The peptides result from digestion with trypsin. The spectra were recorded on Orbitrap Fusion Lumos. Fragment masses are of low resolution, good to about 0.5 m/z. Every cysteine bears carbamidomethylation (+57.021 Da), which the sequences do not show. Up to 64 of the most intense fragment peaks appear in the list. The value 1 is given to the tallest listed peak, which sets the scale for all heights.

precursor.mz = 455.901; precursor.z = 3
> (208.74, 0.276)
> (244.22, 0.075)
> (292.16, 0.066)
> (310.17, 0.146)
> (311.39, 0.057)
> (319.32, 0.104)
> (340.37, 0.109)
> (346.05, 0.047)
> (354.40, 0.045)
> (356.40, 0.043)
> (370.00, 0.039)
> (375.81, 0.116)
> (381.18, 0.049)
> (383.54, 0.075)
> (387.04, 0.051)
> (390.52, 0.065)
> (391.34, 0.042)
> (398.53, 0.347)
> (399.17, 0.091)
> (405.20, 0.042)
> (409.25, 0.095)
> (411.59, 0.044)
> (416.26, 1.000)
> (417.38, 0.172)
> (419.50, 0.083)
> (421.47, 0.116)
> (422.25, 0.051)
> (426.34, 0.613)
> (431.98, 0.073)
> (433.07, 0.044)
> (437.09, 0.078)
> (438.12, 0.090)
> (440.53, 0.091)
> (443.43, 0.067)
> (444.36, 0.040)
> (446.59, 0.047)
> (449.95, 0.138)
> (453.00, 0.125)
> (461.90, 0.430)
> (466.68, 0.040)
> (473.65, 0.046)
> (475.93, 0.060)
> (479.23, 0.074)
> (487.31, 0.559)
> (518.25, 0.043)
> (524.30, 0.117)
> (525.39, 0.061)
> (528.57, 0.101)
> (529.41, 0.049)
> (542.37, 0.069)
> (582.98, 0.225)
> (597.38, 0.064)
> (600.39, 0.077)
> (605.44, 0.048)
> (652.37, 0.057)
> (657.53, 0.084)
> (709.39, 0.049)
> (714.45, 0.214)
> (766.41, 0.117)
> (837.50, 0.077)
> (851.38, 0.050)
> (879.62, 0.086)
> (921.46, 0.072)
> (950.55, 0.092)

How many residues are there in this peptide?
Peptide length = 14 residues.

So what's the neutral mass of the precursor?
Mass (neutral) 1364.681 Da, computed as (m/z − 1.00728) × 3.

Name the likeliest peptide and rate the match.
GDHVDKGGIAPGSR
Reliability: confident

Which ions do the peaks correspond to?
{"208.74": "y4 2+", "292.16": "b3-H2O", "310.17": "b3", "319.32": "y3", "409.25": "b4", "416.26": "y4", "417.38": "y4 iso1", "440.53": "b9 2+", "449.95": "precursor-H2O 3+", "475.93": "b10 2+", "479.23": "y10 2+", "487.31": "y5", "524.30": "b5", "597.38": "y12 2+", "600.39": "y6", "652.37": "b6", "657.53": "y7", "709.39": "b7", "714.45": "y8", "766.41": "b8", "879.62": "b9", "950.55": "b10"}

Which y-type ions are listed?
y3, y4, y5, y6, y7, y8, y10 and y12.

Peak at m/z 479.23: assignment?
m/z 479.23: y10 2+, the last 10 residues (DKGGIAPGSR), charge 2+.